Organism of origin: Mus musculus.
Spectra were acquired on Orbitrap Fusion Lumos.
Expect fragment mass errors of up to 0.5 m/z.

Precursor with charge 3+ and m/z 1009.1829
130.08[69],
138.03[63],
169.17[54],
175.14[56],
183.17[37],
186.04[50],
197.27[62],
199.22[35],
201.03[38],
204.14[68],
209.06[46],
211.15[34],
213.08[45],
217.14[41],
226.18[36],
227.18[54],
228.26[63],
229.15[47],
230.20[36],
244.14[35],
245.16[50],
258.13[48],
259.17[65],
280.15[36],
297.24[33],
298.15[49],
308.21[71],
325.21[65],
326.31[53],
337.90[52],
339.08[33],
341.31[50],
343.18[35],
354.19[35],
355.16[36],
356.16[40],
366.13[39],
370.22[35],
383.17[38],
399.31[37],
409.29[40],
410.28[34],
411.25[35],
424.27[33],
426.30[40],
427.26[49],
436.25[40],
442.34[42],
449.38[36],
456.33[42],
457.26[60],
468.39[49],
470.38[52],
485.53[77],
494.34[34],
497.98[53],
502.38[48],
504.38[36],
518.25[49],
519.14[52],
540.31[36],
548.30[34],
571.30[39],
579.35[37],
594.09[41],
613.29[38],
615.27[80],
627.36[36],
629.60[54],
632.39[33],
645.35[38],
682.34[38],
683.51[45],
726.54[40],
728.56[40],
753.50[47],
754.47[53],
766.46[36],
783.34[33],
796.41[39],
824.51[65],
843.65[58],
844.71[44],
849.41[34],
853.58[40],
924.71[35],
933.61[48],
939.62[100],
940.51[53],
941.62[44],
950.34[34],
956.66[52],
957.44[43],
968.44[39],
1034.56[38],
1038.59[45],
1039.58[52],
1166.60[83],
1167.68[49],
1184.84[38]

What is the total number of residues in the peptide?
Residue count: 28.

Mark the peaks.
b2 at 209.06 | a3 at 280.15 | b3 at 308.21 | b4 at 409.29 | y4 at 502.38 | b6 at 579.35 | y5 at 615.27 | b7 or b14^2+ at 682.34 | y6 at 728.56 | b8 at 753.50 | b9 at 824.51 | y7 at 843.65 | y8 at 956.66 | b11 at 1038.59 | b12 at 1166.60 | b12 isotope at 1167.68 | y10 at 1184.84

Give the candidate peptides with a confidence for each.
1. AHVTLGCAADVQPVQT(ph)GLDLLDILQQVK [very strong]

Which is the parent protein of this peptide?
2',3'-cyclic-nucleotide 3'-phosphodiesterase (Cnp, P16330), residues 328 to 355.

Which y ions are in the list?
y4, y5, y6, y7, y8 and y10.

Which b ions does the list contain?
b2, b3, b4, b6, b8, b9, b11 and b12.

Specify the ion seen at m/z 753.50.
m/z: 753.50 | Ion: b8 | Description: the first 8 residues (AHVTLGCA), charge 1+